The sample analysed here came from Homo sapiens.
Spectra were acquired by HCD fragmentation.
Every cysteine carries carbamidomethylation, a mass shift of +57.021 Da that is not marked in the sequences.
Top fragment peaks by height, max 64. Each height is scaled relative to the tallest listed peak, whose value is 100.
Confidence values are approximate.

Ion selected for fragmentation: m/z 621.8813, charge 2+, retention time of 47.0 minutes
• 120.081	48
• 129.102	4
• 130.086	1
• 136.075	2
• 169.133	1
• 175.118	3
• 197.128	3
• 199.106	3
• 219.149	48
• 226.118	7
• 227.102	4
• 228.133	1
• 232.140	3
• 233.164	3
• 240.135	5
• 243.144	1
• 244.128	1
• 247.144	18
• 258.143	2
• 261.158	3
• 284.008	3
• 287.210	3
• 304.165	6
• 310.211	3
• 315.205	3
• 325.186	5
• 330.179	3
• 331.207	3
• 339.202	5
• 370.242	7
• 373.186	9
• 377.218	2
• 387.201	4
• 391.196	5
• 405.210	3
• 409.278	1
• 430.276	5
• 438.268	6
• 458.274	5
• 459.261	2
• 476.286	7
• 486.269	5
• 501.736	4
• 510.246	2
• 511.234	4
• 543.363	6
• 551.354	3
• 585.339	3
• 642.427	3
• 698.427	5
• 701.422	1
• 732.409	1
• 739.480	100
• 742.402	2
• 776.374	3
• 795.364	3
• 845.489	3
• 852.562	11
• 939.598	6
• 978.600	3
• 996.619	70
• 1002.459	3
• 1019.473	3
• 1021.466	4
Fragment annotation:
* 175.118 = y1 +R
* 232.140 = y2 +G
* 331.207 = y3 +V
* 430.276 = y4 +V
* 543.363 = y5 +I
* 642.427 = y6 +V
* 739.480 = y7 +P
* 370.242 = y7++
* 852.562 = y8 +L
* 939.598 = y9 +S
* 996.619 = y10 +G
* 247.144 = b2 +FV
* 304.165 = b3 +G
* 391.196 = b4 +S
* 978.600 = y10-H2O
* 373.186 = b4-H2O
* 486.269 = b5-H2O
* 219.149 = a2
* 169.133 = PV-CO internal
* 197.128 = PV internal
* 226.118 = VGS-H2O internal
* 240.135 = GSL-H2O internal
* 244.128 = VGS internal
* 258.143 = GSL internal
* 310.211 = LPV internal
* 409.278 = PVIV internal
* 120.081 = immonium F
Top candidate: FVGSLPVIVVGR
Assignment confidence: 0.99
Close rivals: none close
Mods: none; Elemental formula: C59H99N15O14; Error: -1.2 ppm; Cleavages seen: 10 of 11; Order not shown by the fragments: F1-V2